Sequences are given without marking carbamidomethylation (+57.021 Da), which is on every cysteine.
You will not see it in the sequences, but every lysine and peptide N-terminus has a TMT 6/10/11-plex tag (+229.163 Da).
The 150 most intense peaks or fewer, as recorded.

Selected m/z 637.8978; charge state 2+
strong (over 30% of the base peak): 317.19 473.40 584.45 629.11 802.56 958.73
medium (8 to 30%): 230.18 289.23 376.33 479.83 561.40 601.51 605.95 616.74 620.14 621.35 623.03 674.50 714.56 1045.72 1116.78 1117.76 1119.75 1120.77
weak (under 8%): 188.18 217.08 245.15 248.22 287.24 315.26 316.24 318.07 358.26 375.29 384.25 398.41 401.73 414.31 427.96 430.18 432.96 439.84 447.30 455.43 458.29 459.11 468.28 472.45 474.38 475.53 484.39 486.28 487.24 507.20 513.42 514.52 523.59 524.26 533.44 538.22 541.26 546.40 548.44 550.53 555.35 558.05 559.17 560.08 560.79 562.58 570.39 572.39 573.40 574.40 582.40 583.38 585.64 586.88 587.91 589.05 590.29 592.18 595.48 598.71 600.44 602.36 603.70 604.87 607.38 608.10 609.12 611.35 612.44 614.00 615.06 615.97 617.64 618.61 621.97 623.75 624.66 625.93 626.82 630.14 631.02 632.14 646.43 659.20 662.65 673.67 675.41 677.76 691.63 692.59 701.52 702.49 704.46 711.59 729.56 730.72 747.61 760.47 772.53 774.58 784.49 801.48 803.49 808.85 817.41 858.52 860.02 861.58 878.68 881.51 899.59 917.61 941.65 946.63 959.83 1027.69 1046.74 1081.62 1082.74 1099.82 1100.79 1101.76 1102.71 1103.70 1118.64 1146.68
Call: SPFLQPK, probability 99%
Modifications: only the fixed ones | Calculated monoisotopic mass: 1273.7800 Da | Precursor mass error: +0.8 ppm | Matched intensity: 61% | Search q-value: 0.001 | Source protein: FYVE and coiled-coil domain-containing protein 1 (FYCO1, Q9BQS8) | Precursor neutral mass: 1273.781 Da | Order taken from the database: none
Ions assigned:
289.23 → a1
317.19 → b1
376.33 → y1
473.40 → y2
474.38 → y2 13C
479.83 → y6++
533.44 → a3
561.40 → b3
562.58 → b3 13C
583.38 → y3-H2O
584.45 → y3-NH3
585.64 → y3-NH3 13C
601.51 → y3
602.36 → y3 13C
629.11 → prec-H2O++
646.43 → a4
674.50 → b4
675.41 → b4 13C
714.56 → y4
774.58 → a5
802.56 → b5
803.49 → b5 13C
861.58 → y5
958.73 → y6
959.83 → y6 13C

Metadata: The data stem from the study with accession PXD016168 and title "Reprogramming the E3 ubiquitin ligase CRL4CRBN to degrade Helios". Sample species: Homo sapiens. The sample: run type: fraction series; strain: Jurkat; material: cells; health: T-cell acute lymphoblastic leukemia cell line; time: 4 hours; tmt channels: vehicle (DMSO) x3, ALV1 1 µM, ALV2 1 µM; fraction: 19. The enzyme used for digestion was trypsin. MS2 spectra: CID, acquired on Orbitrap Fusion Lumos. Fragment m/z values are accurate only to about 0.5.